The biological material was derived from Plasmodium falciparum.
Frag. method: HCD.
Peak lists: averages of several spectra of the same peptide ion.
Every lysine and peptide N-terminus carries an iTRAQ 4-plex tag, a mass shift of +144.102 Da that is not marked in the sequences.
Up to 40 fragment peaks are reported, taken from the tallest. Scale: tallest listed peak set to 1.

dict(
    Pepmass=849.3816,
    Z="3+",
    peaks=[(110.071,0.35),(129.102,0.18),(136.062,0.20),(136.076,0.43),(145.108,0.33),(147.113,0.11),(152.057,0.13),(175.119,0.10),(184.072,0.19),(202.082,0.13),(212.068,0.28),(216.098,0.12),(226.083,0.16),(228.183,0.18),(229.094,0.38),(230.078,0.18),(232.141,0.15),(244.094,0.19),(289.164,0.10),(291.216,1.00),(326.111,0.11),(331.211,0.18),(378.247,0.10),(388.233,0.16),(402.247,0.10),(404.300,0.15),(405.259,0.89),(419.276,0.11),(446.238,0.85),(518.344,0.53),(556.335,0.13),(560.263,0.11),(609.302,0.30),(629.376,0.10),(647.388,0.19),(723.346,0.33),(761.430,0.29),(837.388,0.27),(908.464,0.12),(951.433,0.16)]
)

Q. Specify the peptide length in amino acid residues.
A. Length: 19 residues.

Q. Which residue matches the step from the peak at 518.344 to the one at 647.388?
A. The gap is 129.044, which matches glutamate (E), residue mass 129.043.

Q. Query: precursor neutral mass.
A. M = (m/z − 1.00728) × 3 = 2545.123 Da.

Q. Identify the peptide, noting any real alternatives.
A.
* SVDYNNNNNENDTM(+15.99)NEINK (99%)

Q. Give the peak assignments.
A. 136.076 = imm. Y | 145.108 = intact tag | 202.082 = internal-ND-CO | 216.098 = internal-NE-CO | 226.083 = internal-NE-H2O | 229.094 = internal-NN | 230.078 = internal-ND | 232.141 = b1 | 244.094 = internal-NE | 291.216 = y1 | 331.211 = b2 | 388.233 = y2-NH3 | 405.259 = y2 | 446.238 = b3 | 518.344 = y3 | 609.302 = b4 | 629.376 = y4-H2O | 647.388 = y4 | 723.346 = b5 | 761.430 = y5 | 837.388 = b6 | 908.464 = y6 | 951.433 = b7